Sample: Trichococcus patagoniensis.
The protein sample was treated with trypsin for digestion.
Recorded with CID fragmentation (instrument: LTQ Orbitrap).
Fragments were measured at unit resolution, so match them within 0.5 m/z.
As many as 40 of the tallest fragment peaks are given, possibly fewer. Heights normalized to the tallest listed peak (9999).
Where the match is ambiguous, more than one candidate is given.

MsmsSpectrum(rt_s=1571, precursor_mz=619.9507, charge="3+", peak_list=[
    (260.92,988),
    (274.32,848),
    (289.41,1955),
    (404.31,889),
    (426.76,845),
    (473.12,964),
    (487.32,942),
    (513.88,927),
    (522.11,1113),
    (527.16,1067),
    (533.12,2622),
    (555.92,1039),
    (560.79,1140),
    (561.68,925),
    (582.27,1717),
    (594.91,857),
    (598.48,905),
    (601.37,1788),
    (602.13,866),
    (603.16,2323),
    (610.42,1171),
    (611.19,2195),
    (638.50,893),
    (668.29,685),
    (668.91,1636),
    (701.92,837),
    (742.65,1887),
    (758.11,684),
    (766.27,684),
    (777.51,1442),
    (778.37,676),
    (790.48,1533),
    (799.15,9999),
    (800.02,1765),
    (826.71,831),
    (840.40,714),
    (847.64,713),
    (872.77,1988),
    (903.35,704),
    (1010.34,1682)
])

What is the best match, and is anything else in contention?
LFNM[Oxidation]TNFAHDESIM[Oxidation]R
Est. probability: 99%

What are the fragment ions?
mz,ion
766.27,y6
903.35,y7
742.65,y12++
799.15,y13++
872.77,y14++
582.27,y14+++
260.92,b2
522.11,y4 or b4
668.91,y11++ or b11++

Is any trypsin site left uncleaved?
It has none.

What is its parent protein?
GTPase Obg (obg, A0A2T5IKC8), residues 385 to 399.

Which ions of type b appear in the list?
b2.